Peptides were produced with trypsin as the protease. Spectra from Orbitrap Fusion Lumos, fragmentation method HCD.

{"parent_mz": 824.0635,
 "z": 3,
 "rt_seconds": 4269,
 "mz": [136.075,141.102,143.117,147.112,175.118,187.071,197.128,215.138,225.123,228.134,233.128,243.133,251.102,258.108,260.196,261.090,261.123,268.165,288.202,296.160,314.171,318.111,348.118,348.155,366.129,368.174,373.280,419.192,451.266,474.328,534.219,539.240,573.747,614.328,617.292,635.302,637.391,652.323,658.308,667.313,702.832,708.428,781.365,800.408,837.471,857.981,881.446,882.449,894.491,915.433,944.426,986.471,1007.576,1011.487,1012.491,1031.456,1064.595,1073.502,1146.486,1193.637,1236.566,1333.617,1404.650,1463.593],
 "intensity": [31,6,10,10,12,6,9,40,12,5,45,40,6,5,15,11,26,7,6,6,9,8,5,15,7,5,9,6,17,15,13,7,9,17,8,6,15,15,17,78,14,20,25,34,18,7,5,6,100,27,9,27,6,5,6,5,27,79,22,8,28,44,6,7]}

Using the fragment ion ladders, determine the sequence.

With a charge of 3+, the precursor at m/z 824.0635 amounts to 2469.169 Da as a neutral molecule.

y series | from C-terminus | start H2O + H+ (19.018):
y1 147.112: +128.094 = K
y2 260.196: +113.084 = L/I
y3 373.280: +113.084 = L/I
y4 474.328: +101.048 = T
y5 637.391: +163.063 = Y
y6 708.428: +71.037 = A
y7 837.471: +129.043 = E
y8 894.491: +57.020 = G
y9 1007.576: +113.085 = L/I
y10 1064.595: +57.019 = G
y11 1193.637: +129.042 = E
From the end of the y ladder to the whole peptide (MH+): 1276.54 = a stretch of undetermined residues

From the N-terminus, the b series, with one proton (1.007) as its origin:
b 368.174: +367.167 = a stretch of undetermined residues
b 539.240: +171.066 = a mass that would fit G + N
b 652.323: +113.083 = L/I
b 781.365: +129.042 = E
b 944.426: +163.061 = Y
b 1031.456: +87.030 = S
b 1146.486: +115.030 = D
b 1463.593: +317.107 = a mass that would fit M + W

From b 1146.486, y 1193.637 and the neutral mass: 131.06 = M

Sequence with mass gaps: <367.167><171.066>LEYSDMEGLGEAYTLLK. Each L may be isoleucine.

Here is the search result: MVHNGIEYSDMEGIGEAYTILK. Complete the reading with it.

- MVH: calculated 367.168, observed 367.167
- NG: calculated 171.064, observed 171.066
The peptide's calculated mass is 2469.156 Da.

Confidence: confident, 99%
Peak identities:
- 136.075: immonium Y
- 147.112: y1
- 228.134: GIG internal
- 258.108: GEA internal
- 260.196: y2
- 318.111: MEG internal
- 348.118: YSD-H2O internal
- 366.129: YSD internal
- 368.174: b3
- 373.280: y3
- 474.328: y4
- 539.240: b5
- 573.747: b10 2+
- 635.302: b6-NH3
- 637.391: y5
- 652.323: b6
- 708.428: y6
- 781.365: b7
- 837.471: y7
- 894.491: y8
- 944.426: b8
- 986.471: y18-NH3 2+
- 1007.576: y9
- 1031.456: b9
- 1064.595: y10
- 1146.486: b10
- 1193.637: y11
- 1463.593: b13